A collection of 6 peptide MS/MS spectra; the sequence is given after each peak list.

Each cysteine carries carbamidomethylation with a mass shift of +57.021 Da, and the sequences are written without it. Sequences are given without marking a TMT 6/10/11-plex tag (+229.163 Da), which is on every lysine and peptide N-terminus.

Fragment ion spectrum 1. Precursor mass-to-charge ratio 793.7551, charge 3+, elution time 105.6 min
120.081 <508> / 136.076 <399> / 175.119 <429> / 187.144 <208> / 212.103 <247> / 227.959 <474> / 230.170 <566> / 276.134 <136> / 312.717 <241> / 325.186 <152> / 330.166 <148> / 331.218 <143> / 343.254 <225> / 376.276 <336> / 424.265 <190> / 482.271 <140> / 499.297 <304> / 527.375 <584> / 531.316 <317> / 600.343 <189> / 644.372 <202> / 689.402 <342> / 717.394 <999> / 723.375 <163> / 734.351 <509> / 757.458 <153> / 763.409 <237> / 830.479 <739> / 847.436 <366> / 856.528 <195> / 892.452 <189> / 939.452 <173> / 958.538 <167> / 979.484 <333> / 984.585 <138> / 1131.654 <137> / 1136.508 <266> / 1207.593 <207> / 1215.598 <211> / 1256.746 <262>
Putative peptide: IMGWLQTIDLSEYTPNLR, 0.99
Error: -3.0 ppm
Share of listed intensity explained: 53%
From protein: AT31531p (Liprin-beta, Q9VU88)
Protein positions: 538-555
Species: Drosophila melanogaster
Peak annotations: 136.08 -> imm(Y), 175.12 -> y1, 212.10 -> int(PN), 230.17 -> tag ion, 325.19 -> int(PNL), 330.17 -> int(TID), 343.25 -> b1, 482.27 -> y4-NH3, 499.30 -> y4, 531.32 -> b3, 600.34 -> y5, 689.40 -> a4, 717.39 -> b4, 763.41 -> y6, 830.48 -> b5, 892.45 -> y7, 958.54 -> b6, 979.48 -> y8, 1207.59 -> y10

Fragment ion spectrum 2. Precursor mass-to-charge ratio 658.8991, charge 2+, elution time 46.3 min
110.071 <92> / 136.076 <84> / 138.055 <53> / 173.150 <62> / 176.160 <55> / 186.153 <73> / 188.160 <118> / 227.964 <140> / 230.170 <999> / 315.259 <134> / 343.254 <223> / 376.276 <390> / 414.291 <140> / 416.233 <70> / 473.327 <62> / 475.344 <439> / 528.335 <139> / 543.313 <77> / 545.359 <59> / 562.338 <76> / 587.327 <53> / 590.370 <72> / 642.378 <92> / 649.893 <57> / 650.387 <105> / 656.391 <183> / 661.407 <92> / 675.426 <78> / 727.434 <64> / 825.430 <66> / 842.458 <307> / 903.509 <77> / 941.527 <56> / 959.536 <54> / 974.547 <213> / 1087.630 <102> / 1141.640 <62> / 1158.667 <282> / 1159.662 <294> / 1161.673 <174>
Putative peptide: LANQADVK, 0.99
Error: -2.2 ppm
Share of listed intensity explained: 63%
Peak annotations: 230.17 -> tag ion, 315.26 -> a1, 343.25 -> b1, 376.28 -> y1, 414.29 -> b2, 475.34 -> y2, 528.34 -> b3, 590.37 -> y3, 649.89 -> precursor-H2O++, 650.39 -> precursor-NH3++, 656.39 -> b4, 661.41 -> y4, 727.43 -> b5, 825.43 -> b6-NH3, 842.46 -> b6, 903.51 -> y6, 941.53 -> b7, 974.55 -> y7

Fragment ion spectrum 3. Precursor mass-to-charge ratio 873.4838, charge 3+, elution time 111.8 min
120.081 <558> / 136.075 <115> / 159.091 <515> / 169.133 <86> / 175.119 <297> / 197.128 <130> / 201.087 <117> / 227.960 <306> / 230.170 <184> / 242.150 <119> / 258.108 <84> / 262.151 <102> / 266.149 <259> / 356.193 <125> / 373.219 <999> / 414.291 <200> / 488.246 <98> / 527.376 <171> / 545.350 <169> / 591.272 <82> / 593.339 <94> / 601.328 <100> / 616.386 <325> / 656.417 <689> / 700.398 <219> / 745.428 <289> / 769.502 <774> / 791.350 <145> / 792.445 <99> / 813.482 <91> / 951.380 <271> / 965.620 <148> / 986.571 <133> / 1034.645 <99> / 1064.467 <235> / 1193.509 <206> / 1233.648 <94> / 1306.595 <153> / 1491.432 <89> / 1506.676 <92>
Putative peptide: ALLELPVSFWEQYIVIDPTR, 0.99
Error: -2.4 ppm
Share of listed intensity explained: 64%
From protein: Rac GTPase-activating protein 1 (tum, Q9N9Z9)
Protein positions: 561-580
Species: Drosophila melanogaster
Peak annotations: 120.08 -> imm(F), 136.08 -> imm(Y), 159.09 -> imm(W), 169.13 -> int(PV-CO), 175.12 -> y1, 197.13 -> int(PV), 230.17 -> tag ion, 258.11 -> int(EQ), 356.19 -> y3-NH3, 373.22 -> y3, 414.29 -> b2, 488.25 -> y4, 527.38 -> b3, 601.33 -> y5, 656.42 -> b4, 700.40 -> y6, 769.50 -> b5, 813.48 -> y7, 965.62 -> b7, 1034.65 -> b8-H2O, 1233.65 -> y10

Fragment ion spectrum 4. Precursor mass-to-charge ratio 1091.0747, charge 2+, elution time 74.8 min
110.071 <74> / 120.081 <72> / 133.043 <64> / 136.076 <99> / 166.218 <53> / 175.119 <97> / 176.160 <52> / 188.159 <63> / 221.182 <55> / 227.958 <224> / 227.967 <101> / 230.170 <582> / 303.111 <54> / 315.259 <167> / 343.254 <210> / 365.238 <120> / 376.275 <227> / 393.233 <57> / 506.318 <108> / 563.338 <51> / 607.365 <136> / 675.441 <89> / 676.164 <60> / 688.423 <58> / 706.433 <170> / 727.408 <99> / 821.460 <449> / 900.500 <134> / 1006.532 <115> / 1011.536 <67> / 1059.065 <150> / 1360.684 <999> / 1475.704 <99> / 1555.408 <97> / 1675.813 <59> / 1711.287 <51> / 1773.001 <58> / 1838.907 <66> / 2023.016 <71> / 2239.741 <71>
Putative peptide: LYTVDPQECTIALSSVR, 0.90
Error: -0.1 ppm
Share of listed intensity explained: 64%
From protein: Trailer hitch, isoform H (tral, M9PF20)
Protein positions: 26-42
Species: Drosophila melanogaster
Peak annotations: 133.04 -> imm(C(cam)), 136.08 -> imm(Y), 175.12 -> y1, 230.17 -> tag ion, 315.26 -> a1, 343.25 -> b1, 506.32 -> b2, 607.37 -> b3, 688.42 -> b4-H2O, 706.43 -> b4, 821.46 -> b5, 900.50 -> b6-H2O, 1006.53 -> y9, 1360.68 -> y12, 1475.70 -> y13, 1675.81 -> y15, 1838.91 -> y16

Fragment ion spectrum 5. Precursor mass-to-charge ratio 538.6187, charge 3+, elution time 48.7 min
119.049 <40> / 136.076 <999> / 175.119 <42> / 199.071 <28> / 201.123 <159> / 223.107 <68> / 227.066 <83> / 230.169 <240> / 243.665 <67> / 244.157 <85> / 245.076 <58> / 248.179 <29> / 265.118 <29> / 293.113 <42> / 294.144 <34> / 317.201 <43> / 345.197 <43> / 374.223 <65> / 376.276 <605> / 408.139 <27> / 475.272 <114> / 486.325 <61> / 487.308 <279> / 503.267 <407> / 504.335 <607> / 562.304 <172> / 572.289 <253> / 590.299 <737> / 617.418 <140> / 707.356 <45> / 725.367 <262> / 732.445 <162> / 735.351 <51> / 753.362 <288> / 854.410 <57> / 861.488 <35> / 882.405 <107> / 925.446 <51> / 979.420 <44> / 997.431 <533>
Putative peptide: SGESYEDLQK, 0.99
Error: -0.5 ppm
Share of listed intensity explained: 92%
Peak annotations: 136.08 -> imm(Y), 227.07 -> int(ED-H2O), 230.17 -> tag ion, 244.16 -> y2-NH3++, 245.08 -> int(ED), 265.12 -> int(YE-CO), 293.11 -> int(YE), 317.20 -> b1, 374.22 -> b2, 376.28 -> y1, 408.14 -> int(YED), 475.27 -> a3, 486.33 -> y2-H2O, 487.31 -> y2-NH3, 503.27 -> b3, 504.34 -> y2, 562.30 -> a4, 572.29 -> b4-H2O, 590.30 -> b4, 617.42 -> y3, 725.37 -> a5, 732.45 -> y4, 735.35 -> b5-H2O, 753.36 -> b5, 854.41 -> a6, 861.49 -> y5, 882.41 -> b6, 979.42 -> b7-H2O, 997.43 -> b7

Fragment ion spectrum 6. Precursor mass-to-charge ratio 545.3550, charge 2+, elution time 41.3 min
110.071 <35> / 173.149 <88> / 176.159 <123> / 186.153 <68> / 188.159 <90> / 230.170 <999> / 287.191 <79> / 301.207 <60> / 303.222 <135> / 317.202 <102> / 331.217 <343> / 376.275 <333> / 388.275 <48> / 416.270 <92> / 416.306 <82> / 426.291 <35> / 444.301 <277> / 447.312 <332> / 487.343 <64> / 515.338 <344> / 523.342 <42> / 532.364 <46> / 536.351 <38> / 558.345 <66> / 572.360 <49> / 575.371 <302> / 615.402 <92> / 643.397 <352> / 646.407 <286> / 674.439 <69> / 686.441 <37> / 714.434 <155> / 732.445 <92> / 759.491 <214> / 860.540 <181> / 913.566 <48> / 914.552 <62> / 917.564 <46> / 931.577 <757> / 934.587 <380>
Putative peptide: SVVGAAK, 0.99
Error: -0.5 ppm
Share of listed intensity explained: 49%
From protein: LD46404p (Dmel\CG16753, Q9VZV8)
Protein positions: 14-20
Species: Drosophila melanogaster
Peak annotations: 230.17 -> tag ion, 317.20 -> b1, 376.28 -> y1, 388.28 -> a2, 416.27 -> b2, 447.31 -> y2, 487.34 -> a3, 515.34 -> b3, 536.35 -> precursor-H2O++, 558.35 -> y4-NH3, 572.36 -> b4, 575.37 -> y4, 615.40 -> a5, 643.40 -> b5, 674.44 -> y5, 686.44 -> a6, 714.43 -> b6

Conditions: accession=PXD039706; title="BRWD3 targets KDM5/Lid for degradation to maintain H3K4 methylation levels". The sample material stems from Drosophila melanogaster. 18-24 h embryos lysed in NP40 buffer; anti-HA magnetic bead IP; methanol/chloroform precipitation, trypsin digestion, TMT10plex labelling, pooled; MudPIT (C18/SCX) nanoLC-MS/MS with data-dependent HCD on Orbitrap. Recorded for this sample: material: embryos; time: 18-24 h after egg laying; extract: anti-HA immunoprecipitation; mixed conditions: BRWD3-HA IP and Oregon-R control IP, 3 replicates each. Digestion enzyme: trypsin. Spectra were acquired by HCD fragmentation; the instrument was Orbitrap Fusion.